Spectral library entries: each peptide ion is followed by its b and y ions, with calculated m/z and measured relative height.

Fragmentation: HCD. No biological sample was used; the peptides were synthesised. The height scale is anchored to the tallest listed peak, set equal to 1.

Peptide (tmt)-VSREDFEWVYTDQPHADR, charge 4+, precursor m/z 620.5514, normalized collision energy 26
"175.119","0.20" y1;
"249.625","0.09" y4++;
"298.151","0.62" y5++;
"329.239","0.03" b1;
"361.183","0.11" y3;
"362.180","0.14" y6++;
"408.724","0.31" b5++;
"470.218","0.06" y8++;
"498.242","0.19" y4;
"546.780","0.17" b7++;
"551.749","0.11" y9++;
"595.295","0.89" y5;
"639.819","0.41" b8++;
"689.354","1.00" b9++;
"694.323","0.06" y11++;
"707.008","0.08" b15+++;
"723.353","0.09" y6;
"769.029","0.10" b17+++;
"770.885","0.49" b10++;
"821.409","0.17" b11++;
"832.379","0.08" y13++;
"838.380","0.09" y7;
"878.923","0.92" b12++;
"939.428","0.15" y8;
"942.952","0.48" b13++;
"1102.491","0.06" y9

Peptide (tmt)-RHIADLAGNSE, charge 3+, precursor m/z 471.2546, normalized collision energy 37
"148.060","0.13" y1;
"235.092","0.08" y2;
"262.169","0.03" b2++;
"318.711","0.02" b3++;
"354.229","0.04" b4++;
"386.271","0.03" b1;
"411.743","1.00" b5++;
"468.285","0.27" b6++;
"503.803","0.18" b7++;
"523.330","0.01" b2;
"532.314","0.21" b8++;
"589.336","0.17" b9++;
"632.852","0.04" b10++;
"822.478","0.08" b5;
"935.562","0.02" b6;
"1063.621","0.03" b8